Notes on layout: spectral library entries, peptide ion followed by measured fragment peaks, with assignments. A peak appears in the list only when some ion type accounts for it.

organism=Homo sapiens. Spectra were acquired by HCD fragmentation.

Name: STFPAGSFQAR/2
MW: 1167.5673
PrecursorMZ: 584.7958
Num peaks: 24
120.082 100 immonium F
141.104 19 int PA-CO
158.094 2 y1-NH3
161.094 2 a2
169.099 15 int PA
171.078 12 b2-H2O
175.120 11 y1
189.088 5 b2
217.135 6 int FP-CO
226.121 7 int PAG
245.131 5 int FP
246.158 3 y2
318.148 10 b3-H2O
374.216 1 y3
408.216 2 y8-H2O 2+
417.221 34 y8 2+
490.759 5 y9 2+
521.288 7 y4
608.320 7 y5
647.332 2 y6-H2O
665.342 62 y6
718.371 3 y7-H2O
736.380 68 y7
833.434 66 y8
ID confidence: confident, 99%

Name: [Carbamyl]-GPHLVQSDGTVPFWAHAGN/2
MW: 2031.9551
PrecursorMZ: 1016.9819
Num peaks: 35
209.103 14 int AH
235.118 7 int PH
307.151 10 a3
335.145 48 b3
398.177 47 y4
431.204 10 int PFW
448.229 61 b4
469.214 27 y5
547.297 44 b5
639.301 11 int PFWAH
655.292 18 y6
675.355 18 b6
710.340 14 int PFWAHA
877.414 12 b8
882.387 11 y8-NH3
886.927 11 b16 2+
899.413 100 y8
918.441 14 y17 2+
922.452 10 b17 2+
966.968 19 y18 2+
967.469 25 y18 2+ isotope
998.479 12 y9
1007.975 7 p-H2O 2+
1008.469 30 p-NH3 2+
1035.489 11 b10
1116.535 24 b11-H2O
1134.551 26 b11
1156.553 20 y11
1271.575 9 y12
1358.610 24 y13
1469.643 24 y14-NH3
1486.666 22 y14
1585.736 27 y15
1635.792 8 b15
1698.820 9 y16
ID confidence: confident, 99%

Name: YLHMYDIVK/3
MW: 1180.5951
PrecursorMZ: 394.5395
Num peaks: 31
110.072 33 immonium H
129.103 28 y1-H2O
130.087 29 y1-NH3
136.076 100 immonium Y
147.113 35 y1
185.165 4 int IV-CO
201.124 15 int DI-CO
213.159 1 int IV
223.155 7 int LH-CO
228.171 4 y2-H2O
229.118 6 int DI
241.112 1 int HM-CO
246.182 20 y2
249.160 4 a2
251.151 30 int LH
269.108 7 int HM
279.097 2 int YD
359.266 9 y3
382.192 5 int LHM
392.181 6 int YDI
396.202 6 b3-H2O
410.139 8 int MYD
414.212 17 b3
453.231 3 y7 2+
474.293 7 y4
523.221 2 int MYDI
545.256 3 b4
547.198 7 int HMYD
637.356 11 y5
768.398 13 y6
823.349 3 b6
ID confidence: confident, 99%